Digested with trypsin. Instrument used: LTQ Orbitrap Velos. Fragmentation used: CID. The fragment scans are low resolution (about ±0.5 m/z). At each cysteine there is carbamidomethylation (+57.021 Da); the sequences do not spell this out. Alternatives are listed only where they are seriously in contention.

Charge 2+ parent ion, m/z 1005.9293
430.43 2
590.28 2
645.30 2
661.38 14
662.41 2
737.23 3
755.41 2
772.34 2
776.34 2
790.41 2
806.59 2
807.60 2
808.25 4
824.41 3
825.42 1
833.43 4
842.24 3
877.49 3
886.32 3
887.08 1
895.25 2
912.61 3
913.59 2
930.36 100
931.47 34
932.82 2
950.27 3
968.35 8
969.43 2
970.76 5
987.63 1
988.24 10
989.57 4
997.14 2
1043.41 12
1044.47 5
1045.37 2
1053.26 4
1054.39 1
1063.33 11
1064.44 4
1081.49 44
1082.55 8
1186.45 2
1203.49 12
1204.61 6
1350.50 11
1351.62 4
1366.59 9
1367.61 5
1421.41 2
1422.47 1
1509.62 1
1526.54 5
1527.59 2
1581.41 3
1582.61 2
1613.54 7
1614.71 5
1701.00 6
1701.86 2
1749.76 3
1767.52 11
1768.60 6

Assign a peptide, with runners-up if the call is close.
APAASSCYCLPGDACWPK
Estimated confidence: very high
Alternatives: none close

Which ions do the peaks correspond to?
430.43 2 unknown
590.28 2 y4
645.30 2 unknown
661.38 14 y5
662.41 2 y5 iso1
737.23 3 unknown
755.41 2 unknown
772.34 2 unknown
776.34 2 y6
790.41 2 b8-18
806.59 2 unknown
807.60 2 unknown
808.25 4 b8
824.41 3 unknown
825.42 1 unknown
833.43 4 y7
842.24 3 unknown
877.49 3 unknown
886.32 3 y15(2+)
887.08 1 unknown
895.25 2 unknown
912.61 3 unknown
913.59 2 unknown
930.36 100 y8
931.47 34 y8 iso1
932.82 2 unknown
950.27 3 b9-18
968.35 8 b9
969.43 2 b9 iso1
970.76 5 unknown
987.63 1 unknown
988.24 10 unknown
989.57 4 unknown
997.14 2 unknown
1043.41 12 y9
1044.47 5 y9 iso1
1045.37 2 unknown
1053.26 4 unknown
1054.39 1 unknown
1063.33 11 b10-18
1064.44 4 b10-18 iso1
1081.49 44 b10
1082.55 8 b10 iso1
1186.45 2 y10-17
1203.49 12 y10
1204.61 6 y10 iso1
1350.50 11 b13
1351.62 4 b13 iso1
1366.59 9 y11
1367.61 5 y11 iso1
1421.41 2 b14
1422.47 1 b14 iso1
1509.62 1 unknown
1526.54 5 y12
1527.59 2 y12 iso1
1581.41 3 unknown
1582.61 2 unknown
1613.54 7 y13
1614.71 5 y13 iso1
1701.00 6 unknown
1701.86 2 unknown
1749.76 3 b16-18
1767.52 11 b16
1768.60 6 b16 iso1